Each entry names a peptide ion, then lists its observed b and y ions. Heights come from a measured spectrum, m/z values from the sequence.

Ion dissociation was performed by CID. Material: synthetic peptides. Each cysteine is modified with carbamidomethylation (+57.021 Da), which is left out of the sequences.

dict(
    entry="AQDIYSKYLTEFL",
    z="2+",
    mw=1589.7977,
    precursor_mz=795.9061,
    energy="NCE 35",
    peak_mz=[279.1703, 315.1299, 408.2129, 428.2140, 457.2551, 485.2375, 509.2606, 541.7795, 582.3028, 591.2773, 592.3033, 622.3447, 638.8448, 656.8246, 678.3093, 696.3583, 730.3588, 760.3876, 785.4080, 806.4043, 913.5029, 969.4677, 1000.5350, 1082.5516, 1163.5983, 1183.5994, 1276.6824, 1312.6420, 1391.7094, 1459.7103],
    height=[35, 20, 8, 20, 3, 2, 29, 7, 8, 24, 17, 18, 11, 66, 46, 19, 86, 26, 17, 9, 12, 17, 45, 100, 50, 43, 10, 90, 18, 2],
    label=["y(2)", "b(3)", "y(3)", "b(4)", "y(7)^2", "b(8)^2", "y(4)", "b(9)^2", "y(9)^2", "b(5)", "b(10)^2", "y(5)", "y(10)^2", "b(11)^2", "b(6)", "y(11)^2", "b(12)^2", "y(12)^2", "y(6)", "b(7)", "y(7)", "b(8)", "y(8)", "b(9)", "y(9)", "b(10)", "y(10)", "b(11)", "y(11)", "b(12)"]
)

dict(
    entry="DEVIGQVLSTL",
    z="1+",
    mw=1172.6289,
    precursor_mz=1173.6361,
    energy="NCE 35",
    peak_mz=[344.1452, 457.2293, 514.2507, 532.3341, 642.3093, 660.3926, 717.4141, 741.3777, 830.4982, 854.4618, 929.5666, 941.4938, 1042.5415],
    height=[1, 3, 4, 2, 10, 2, 9, 60, 15, 100, 10, 66, 69],
    label=["b(3)", "b(4)", "b(5)", "y(5)", "b(6)", "y(6)", "y(7)", "b(7)", "y(8)", "b(8)", "y(9)", "b(9)", "b(10)"]
)

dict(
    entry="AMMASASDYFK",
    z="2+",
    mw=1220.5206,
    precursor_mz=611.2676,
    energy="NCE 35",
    peak_mz=[203.0849, 294.1812, 334.1254, 405.1625, 457.2445, 492.1945, 510.2288, 563.2316, 572.2715, 575.7490, 650.2637, 659.3035, 730.3406, 765.2906, 817.3727, 888.4098, 928.3539, 1019.4503, 1075.4224],
    height=[16, 6, 22, 27, 9, 19, 62, 22, 16, 8, 9, 48, 46, 6, 100, 74, 8, 83, 12],
    label=["b(2)", "y(2)", "b(3)", "b(4)", "y(3)", "b(5)", "y(9)^2", "b(6)", "y(4)", "y(10)^2", "b(7)", "y(5)", "y(6)", "b(8)", "y(7)", "y(8)", "b(9)", "y(9)", "b(10)"]
)

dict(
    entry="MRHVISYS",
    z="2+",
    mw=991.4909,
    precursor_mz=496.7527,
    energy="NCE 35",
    peak_mz=[269.1132, 288.1489, 319.1838, 356.1452, 362.6998, 425.2078, 431.2325, 444.2314, 469.2293, 524.2762, 568.2977, 637.3603, 705.3566, 724.3923, 887.4556],
    height=[22, 7, 6, 15, 19, 5, 6, 100, 14, 29, 1, 97, 9, 33, 3],
    label=["y(2)", "b(2)", "b(5)^2", "y(3)", "b(6)^2", "b(3)", "y(7)^2", "b(7)^2", "y(4)", "b(4)", "y(5)", "b(5)", "y(6)", "b(6)", "b(7)"]
)

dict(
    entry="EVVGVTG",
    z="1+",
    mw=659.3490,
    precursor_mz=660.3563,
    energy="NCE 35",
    peak_mz=[229.1183, 328.1867, 333.1768, 385.2082, 432.2453, 484.2766, 585.3243],
    height=[2, 4, 4, 24, 22, 100, 48],
    label=["b(2)", "b(3)", "y(4)", "b(4)", "y(5)", "b(5)", "b(6)"]
)

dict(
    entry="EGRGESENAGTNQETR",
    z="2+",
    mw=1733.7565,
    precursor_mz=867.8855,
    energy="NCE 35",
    peak_mz=[276.1666, 529.2365, 533.2678, 647.3107, 730.3058, 745.3111, 803.3642, 805.3799, 859.3541, 876.4170, 930.3912, 990.4599, 1088.4603, 1202.5032, 1206.5345, 1330.5618, 1392.5986, 1459.6044, 1560.6521],
    height=[2, 3, 2, 3, 1, 7, 12, 7, 100, 10, 4, 10, 1, 1, 9, 3, 4, 5, 1],
    label=["y(2)", "b(5)", "y(4)", "y(5)", "b(14)^2", "b(7)", "y(15)^2", "y(7)", "b(8)", "y(8)", "b(9)", "y(9)", "b(11)", "b(12)", "y(11)", "b(13)", "y(13)", "b(14)", "b(15)"]
)

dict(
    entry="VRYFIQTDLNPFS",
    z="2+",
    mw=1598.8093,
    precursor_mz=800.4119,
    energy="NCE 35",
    peak_mz=[253.1183, 256.1768, 350.1711, 464.2140, 566.3085, 568.8086, 577.2980, 625.8300, 674.3564, 679.3926, 692.3250, 747.8906, 750.8777, 807.4512, 908.4988, 921.4312, 1023.5258, 1034.5153, 1136.6099, 1250.6528, 1344.6471],
    height=[2, 1, 41, 11, 7, 1, 2, 5, 15, 18, 6, 33, 1, 10, 11, 11, 8, 3, 24, 100, 3],
    label=["y(2)", "b(2)", "y(3)", "y(4)", "b(4)", "b(9)^2", "y(5)", "b(10)^2", "b(11)^2", "b(5)", "y(6)", "b(12)^2", "y(12)^2", "b(6)", "b(7)", "y(8)", "b(8)", "y(9)", "b(9)", "b(10)", "y(11)"]
)

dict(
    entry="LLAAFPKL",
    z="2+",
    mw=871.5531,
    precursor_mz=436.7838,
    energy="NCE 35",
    peak_mz=[132.1019, 227.1754, 260.1969, 298.2125, 323.6998, 357.2496, 369.2496, 371.2365, 380.2418, 504.3181, 516.3181, 575.3552, 613.3708, 646.3923, 741.4658, 759.4763],
    height=[4, 36, 1, 10, 2, 15, 7, 15, 8, 13, 6, 16, 1, 100, 5, 6],
    label=["y(1)", "b(2)", "y(2)", "b(3)", "y(6)^2", "y(3)", "b(4)", "b(7)^2", "y(7)^2", "y(4)", "b(5)", "y(5)", "b(6)", "y(6)", "b(7)", "y(7)"]
)

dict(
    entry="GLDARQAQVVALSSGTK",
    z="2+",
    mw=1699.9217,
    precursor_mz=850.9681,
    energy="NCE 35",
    peak_mz=[305.1819, 357.1768, 392.2140, 470.2540, 479.2460, 513.2780, 519.7881, 555.3067, 592.3301, 611.8488, 641.3365, 663.3672, 672.8834, 708.4019, 712.3737, 727.3915, 762.4356, 765.9153, 777.9153, 822.4574, 840.4323, 861.5040, 939.5007, 989.5626, 1038.5691, 1060.5997, 1109.6062, 1188.6583, 1222.6902, 1309.7223, 1396.7543, 1453.7758, 1554.8235],
    height=[3, 2, 6, 1, 15, 4, 2, 5, 7, 1, 3, 22, 2, 100, 4, 4, 13, 6, 4, 2, 6, 4, 10, 2, 17, 3, 13, 3, 16, 6, 4, 4, 2],
    label=["y(3)", "b(4)", "y(4)", "b(9)^2", "y(5)", "b(5)", "b(10)^2", "b(11)^2", "y(6)", "b(12)^2", "b(6)", "y(7)", "y(13)^2", "y(14)^2", "b(7)", "b(15)^2", "y(8)", "y(15)^2", "b(16)^2", "y(16)^2", "b(8)", "y(9)", "b(9)", "y(10)", "b(10)", "y(11)", "b(11)", "y(12)", "b(12)", "b(13)", "b(14)", "b(15)", "b(16)"]
)

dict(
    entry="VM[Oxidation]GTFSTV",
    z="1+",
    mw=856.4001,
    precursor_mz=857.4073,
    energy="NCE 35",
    peak_mz=[247.1111, 304.1326, 306.1660, 405.1802, 453.2344, 552.2487, 554.2820, 611.3035, 639.2807, 740.3284, 758.3389],
    height=[2, 5, 9, 30, 21, 100, 9, 55, 41, 66, 30],
    label=["b(2)", "b(3)", "y(3)", "b(4)", "y(4)", "b(5)", "y(5)", "y(6)", "b(6)", "b(7)", "y(7)"]
)